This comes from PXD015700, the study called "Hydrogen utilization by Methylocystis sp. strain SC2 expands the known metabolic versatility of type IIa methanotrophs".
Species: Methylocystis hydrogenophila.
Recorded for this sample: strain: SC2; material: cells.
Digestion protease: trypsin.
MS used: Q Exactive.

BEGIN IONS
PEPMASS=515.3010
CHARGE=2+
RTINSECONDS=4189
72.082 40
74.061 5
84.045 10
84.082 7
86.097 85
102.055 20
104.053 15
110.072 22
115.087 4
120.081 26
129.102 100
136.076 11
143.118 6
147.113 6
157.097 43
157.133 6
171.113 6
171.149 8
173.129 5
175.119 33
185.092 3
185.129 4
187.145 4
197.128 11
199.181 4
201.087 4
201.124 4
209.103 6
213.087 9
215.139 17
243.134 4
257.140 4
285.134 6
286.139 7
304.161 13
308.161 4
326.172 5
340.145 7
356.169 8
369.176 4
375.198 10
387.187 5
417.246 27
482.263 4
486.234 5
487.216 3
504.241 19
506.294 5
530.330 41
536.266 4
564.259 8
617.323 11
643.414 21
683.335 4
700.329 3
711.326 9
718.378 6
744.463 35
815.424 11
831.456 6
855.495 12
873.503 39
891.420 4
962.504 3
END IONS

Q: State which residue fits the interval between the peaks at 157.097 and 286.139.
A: The gap equals 129.042 and corresponds to glutamate (E), which has a residue mass of 129.043.

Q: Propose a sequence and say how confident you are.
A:
1. GVETLLIER (confident)

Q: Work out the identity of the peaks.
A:
129.102 a2
86.097 immonium L/I
157.097 b2
530.330 y4
72.082 immonium V
873.503 y7
744.463 y6
175.119 y1
417.246 y3
643.414 y5
102.055 immonium E
215.139 int TL
304.161 y2
197.128 int TL-H2O
84.045 immonium E-H2O
286.139 b3
74.061 immonium T
387.187 b4
506.294 p-H2O++
187.145 int TL-CO
369.176 b4-H2O
482.263 b5-H2O
243.134 int IE